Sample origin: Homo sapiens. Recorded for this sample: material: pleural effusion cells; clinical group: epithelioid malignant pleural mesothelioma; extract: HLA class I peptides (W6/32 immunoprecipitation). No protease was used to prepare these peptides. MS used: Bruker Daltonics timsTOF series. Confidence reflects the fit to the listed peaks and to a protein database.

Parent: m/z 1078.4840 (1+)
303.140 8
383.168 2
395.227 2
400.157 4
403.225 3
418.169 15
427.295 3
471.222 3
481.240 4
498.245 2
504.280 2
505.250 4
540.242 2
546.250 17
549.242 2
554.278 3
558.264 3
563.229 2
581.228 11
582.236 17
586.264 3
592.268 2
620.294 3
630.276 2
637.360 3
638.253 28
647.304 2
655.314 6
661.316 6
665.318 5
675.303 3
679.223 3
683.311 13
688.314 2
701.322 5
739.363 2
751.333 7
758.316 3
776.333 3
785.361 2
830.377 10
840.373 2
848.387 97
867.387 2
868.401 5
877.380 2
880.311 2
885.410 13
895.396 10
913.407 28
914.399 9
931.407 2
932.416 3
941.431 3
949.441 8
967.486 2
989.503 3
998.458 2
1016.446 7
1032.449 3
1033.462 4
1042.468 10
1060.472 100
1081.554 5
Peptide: ETPLGYDHF - confident
Precursor error: -0.0 ppm; Backbone bonds with an ion: 8 of 8; From protein: Protein kinase C eta type (PRKCH, P24723); Species: Homo sapiens; Measured neutral mass: 1077.477 Da; Order not fixed by the main ion series: none
Assignments:
303.140 8 y2
383.168 2 unassigned
395.227 2 unassigned
400.157 4 y3-H2O
403.225 3 unassigned
418.169 15 y3
427.295 3 unassigned
471.222 3 unassigned
481.240 4 unassigned
498.245 2 b5
504.280 2 unassigned
505.250 4 unassigned
540.242 2 unassigned
546.250 17 int PLGYD
549.242 2 unassigned
554.278 3 unassigned
558.264 3 unassigned
563.229 2 y4-H2O
581.228 11 y4
582.236 17 unassigned
586.264 3 unassigned
592.268 2 unassigned
620.294 3 unassigned
630.276 2 unassigned
637.360 3 unassigned
638.253 28 y5
647.304 2 unassigned
655.314 6 unassigned
661.316 6 b6
665.318 5 unassigned
675.303 3 unassigned
679.223 3 unassigned
683.311 13 int PLGYDH
688.314 2 unassigned
701.322 5 unassigned
739.363 2 unassigned
751.333 7 y6
758.316 3 b7-H2O
776.333 3 b7
785.361 2 unassigned
830.377 10 y7-H2O
840.373 2 unassigned
848.387 97 y7
867.387 2 unassigned
868.401 5 unassigned
877.380 2 unassigned
880.311 2 unassigned
885.410 13 a8
895.396 10 b8-H2O
913.407 28 b8
914.399 9 b8 isotope
931.407 2 y8-H2O
932.416 3 unassigned
941.431 3 unassigned
949.441 8 y8
967.486 2 unassigned
989.503 3 unassigned
998.458 2 unassigned
1016.446 7 unassigned
1032.449 3 unassigned
1033.462 4 unassigned
1042.468 10 unassigned
1060.472 100 p-H2O
1081.554 5 unassigned